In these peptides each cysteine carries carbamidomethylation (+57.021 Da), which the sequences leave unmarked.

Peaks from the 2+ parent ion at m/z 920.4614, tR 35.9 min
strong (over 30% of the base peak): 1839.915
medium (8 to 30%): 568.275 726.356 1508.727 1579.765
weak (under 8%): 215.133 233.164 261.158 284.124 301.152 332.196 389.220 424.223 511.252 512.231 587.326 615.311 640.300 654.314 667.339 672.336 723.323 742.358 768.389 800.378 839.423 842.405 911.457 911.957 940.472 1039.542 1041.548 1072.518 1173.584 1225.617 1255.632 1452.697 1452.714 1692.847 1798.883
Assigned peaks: y_3 at 424.223, y_4 at 511.252, y_5 at 568.275, y_6 at 667.339, y_7 at 768.389, y_8 at 839.423, y_9 at 940.472, y_10 at 1039.542, y_12 at 1225.617, y_14 2+ at 726.356, y_15 at 1508.727, y_17 at 1692.847, b_2 at 261.158, b_3 at 332.196, b_4 at 389.220, b_6 at 615.311, b_7 at 672.336, b_11 at 1072.518, b_12 at 1173.584, b_16 at 1579.765, b_7-H2O at 654.314, a_2 at 233.164, prec-H2O 2+ at 911.457, prec-NH3 2+ at 911.957, prec at 1839.915, internal-GPE at 284.124
Match: FLAGPEGEVTATVGSYNK
Match probability: 0.99
Mods: none; Formula: C82H126N20O28; Monoisotopic mass: 1838.9050 Da; Matched intensity: 87%; Cleavages seen: 15 of 17; Source protein: TonB dependent receptor (CCNA_02743, A0A0H3C9W4); Measured neutral mass: 1838.908 Da; Stretches of unproven order: P5-E6, N17-K18

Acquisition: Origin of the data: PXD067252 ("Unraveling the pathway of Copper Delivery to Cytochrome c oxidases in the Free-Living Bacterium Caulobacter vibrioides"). The sample comes from Caulobacter vibrioides NA1000. Sample conditions: strain: NA1000; material: whole cells. The protease used was trypsin. The data come from timsTOF Pro.